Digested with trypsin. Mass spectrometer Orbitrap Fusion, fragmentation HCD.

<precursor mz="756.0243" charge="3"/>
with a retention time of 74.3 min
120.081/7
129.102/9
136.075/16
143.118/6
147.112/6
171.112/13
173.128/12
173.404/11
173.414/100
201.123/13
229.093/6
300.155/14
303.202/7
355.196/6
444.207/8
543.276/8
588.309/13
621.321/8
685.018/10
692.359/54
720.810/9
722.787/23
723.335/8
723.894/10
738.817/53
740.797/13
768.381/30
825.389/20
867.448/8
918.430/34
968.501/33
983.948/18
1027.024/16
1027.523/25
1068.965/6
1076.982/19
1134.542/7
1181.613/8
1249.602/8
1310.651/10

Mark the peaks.
y5 692.36, y15++ 918.43, y14++ 825.39, y18++ 1076.98, y16++ 983.95, imm. Y 136.08, b3 300.16, b2 171.11, y1-H2O 129.10, y10 1249.60, y2 303.20, a2 143.12, y1 147.11

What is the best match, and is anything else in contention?
LGEMWNNTAADDKQPYEK[+27.9949]K [very likely, 90%]

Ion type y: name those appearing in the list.
y1, y2, y5, y10, y14, y15, y16 and y18.

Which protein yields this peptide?
High mobility group protein B1 (HMGB1, P09429), residues 129 to 147.

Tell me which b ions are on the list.
b2 and b3.